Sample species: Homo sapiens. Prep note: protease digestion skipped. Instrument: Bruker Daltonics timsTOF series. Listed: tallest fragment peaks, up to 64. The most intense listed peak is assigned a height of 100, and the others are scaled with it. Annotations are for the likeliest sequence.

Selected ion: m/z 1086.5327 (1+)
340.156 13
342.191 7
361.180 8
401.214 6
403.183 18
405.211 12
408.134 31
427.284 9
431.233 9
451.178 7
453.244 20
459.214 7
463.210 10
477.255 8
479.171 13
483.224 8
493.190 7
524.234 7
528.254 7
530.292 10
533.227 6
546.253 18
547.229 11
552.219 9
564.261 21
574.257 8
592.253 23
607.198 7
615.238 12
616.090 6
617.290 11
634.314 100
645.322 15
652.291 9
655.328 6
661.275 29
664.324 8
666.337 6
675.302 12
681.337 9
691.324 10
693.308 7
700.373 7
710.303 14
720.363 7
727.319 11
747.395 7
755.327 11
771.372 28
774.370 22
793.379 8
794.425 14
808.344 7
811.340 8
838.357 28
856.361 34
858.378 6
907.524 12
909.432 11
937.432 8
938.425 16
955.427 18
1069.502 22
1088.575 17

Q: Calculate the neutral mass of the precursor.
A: In daltons, 1085.525, from (m/z − 1.00728) × 1.

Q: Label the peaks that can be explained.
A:
794.43,y7
408.13,b3
479.17,b4
592.25,b5
856.36,b7
955.43,b8
838.36,b7-H2O
451.18,a4
564.26,a5
1069.50,p-NH3
463.21,internal DALY

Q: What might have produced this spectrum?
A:
1. YEDALYTVL: 0.99